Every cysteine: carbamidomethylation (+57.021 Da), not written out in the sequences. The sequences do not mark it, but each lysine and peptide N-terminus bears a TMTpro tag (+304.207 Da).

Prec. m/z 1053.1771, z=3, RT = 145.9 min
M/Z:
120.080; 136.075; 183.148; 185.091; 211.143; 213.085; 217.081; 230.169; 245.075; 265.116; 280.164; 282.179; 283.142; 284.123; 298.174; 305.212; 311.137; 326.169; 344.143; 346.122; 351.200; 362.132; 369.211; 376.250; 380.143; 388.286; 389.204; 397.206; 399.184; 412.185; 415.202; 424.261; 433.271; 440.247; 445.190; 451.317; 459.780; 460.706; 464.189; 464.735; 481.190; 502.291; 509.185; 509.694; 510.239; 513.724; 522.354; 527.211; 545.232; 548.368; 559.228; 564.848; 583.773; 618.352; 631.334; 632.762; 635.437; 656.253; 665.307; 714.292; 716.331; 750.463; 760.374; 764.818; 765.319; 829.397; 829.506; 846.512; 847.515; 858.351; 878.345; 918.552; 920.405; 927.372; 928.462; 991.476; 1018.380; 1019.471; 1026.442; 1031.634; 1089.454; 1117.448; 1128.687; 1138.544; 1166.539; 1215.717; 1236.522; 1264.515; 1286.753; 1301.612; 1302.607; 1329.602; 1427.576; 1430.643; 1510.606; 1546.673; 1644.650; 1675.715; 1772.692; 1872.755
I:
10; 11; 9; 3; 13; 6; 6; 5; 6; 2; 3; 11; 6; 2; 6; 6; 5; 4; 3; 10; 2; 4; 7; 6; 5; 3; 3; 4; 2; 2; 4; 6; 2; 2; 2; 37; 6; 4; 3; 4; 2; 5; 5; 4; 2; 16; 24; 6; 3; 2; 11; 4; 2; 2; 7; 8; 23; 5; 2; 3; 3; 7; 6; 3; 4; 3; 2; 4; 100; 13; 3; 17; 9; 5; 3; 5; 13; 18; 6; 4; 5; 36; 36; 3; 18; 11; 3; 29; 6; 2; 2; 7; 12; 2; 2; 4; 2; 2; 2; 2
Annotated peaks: 120.080 (immonium F) | 136.075 (immonium Y) | 183.148 (int PL-CO) | 185.091 (int SP) | 211.143 (int PL) | 213.085 (int PD) | 217.081 (int TD) | 245.075 (int DE) | 265.116 (int YT) | 280.164 (int SPL-H2O) | 282.179 (int PLA) | 283.142 (int FY-CO) | 284.123 (int APD) | 298.174 (int SPL) | 305.212 (intact tag) | 311.137 (int FY) | 326.169 (int PDL) | 344.143 (int DEV) | 346.122 (int TDE) | 362.132 (int YTD-H2O) | 369.211 (int ASPL) | 376.250 (b1) | 380.143 (int YTD) | 397.206 (int LAPD) | 412.185 (int FYT) | 424.261 (y5++) | 433.271 (b2) | 445.190 (int TDEV) | 451.317 (y1) | 459.780 (y6++) | 502.291 (b3-H3PO4) | 509.185 (int YTDE) | 522.354 (y2) | 527.211 (int FYTD) | 564.848 (y8++) | 631.334 (b4-H3PO4) | 635.437 (y3) | 750.463 (y4) | 760.374 (b5-H3PO4) | 829.506 (y5-H2O) | 847.515 (y5) | 858.351 (b5) | 918.552 (y6) | 920.405 (b6-H3PO4) | 1018.380 (b6) | 1019.471 (b7-H3PO4) | 1031.634 (y7) | 1089.454 (a7) | 1117.448 (b7) | 1128.687 (y8) | 1166.539 (b8-H3PO4) | 1215.717 (y9) | 1236.522 (a8) | 1264.515 (b8) | 1286.753 (y10) | 1329.602 (b9-H3PO4) | 1427.576 (b9) | 1430.643 (b10-H3PO4) | 1510.606 (b10-H2O) | 1772.692 (b12)
Likeliest peptide: AGS[+79.9663]EECVFYTDEVASPLAPDLAK (high)
PTMs: phosphorylation on S3 | Elemental formula: C124[13C]14H216N27[15N]4O48PS | Mass error: -4.1 ppm | Backbone bonds with an ion: 18 of 22 | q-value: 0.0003

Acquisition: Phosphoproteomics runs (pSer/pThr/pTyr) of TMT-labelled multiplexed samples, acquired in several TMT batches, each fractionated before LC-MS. Recorded for this sample: fraction: 6. The proteins underwent trypsin digestion. Dissociation method: HCD.